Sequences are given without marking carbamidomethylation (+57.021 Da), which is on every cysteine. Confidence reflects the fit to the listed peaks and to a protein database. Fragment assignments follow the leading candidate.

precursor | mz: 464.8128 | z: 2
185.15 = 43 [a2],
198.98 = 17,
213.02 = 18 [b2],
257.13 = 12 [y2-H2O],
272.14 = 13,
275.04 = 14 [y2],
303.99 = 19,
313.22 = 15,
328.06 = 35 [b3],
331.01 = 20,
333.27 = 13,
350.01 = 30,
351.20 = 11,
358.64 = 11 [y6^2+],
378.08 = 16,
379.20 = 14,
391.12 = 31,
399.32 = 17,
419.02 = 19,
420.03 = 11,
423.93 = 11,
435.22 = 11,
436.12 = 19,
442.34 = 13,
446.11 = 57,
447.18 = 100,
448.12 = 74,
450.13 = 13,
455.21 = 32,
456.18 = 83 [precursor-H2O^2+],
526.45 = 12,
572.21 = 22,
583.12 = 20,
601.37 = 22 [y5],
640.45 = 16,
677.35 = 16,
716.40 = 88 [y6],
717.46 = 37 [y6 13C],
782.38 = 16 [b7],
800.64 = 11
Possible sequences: {"LVDVVKKK": "95%"}
Calculated mass: 927.6117 Da
Error: -0.7 ppm
Backbone bonds with an ion: 4 of 7
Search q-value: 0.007
Residues whose order the peaks leave open: L1-V2, V4-K6

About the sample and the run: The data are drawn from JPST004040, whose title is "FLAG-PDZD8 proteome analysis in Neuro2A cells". The sample was sourced from Mus musculus. Experimental condition: strain: Neuro2A; material: cells; extract: anti-FLAG immunoprecipitate, SDS-PAGE gel. Enzymatic digestion was performed using trypsin. Which instrument? LTQ Orbitrap. Expect fragment mass errors of up to 0.5 m/z.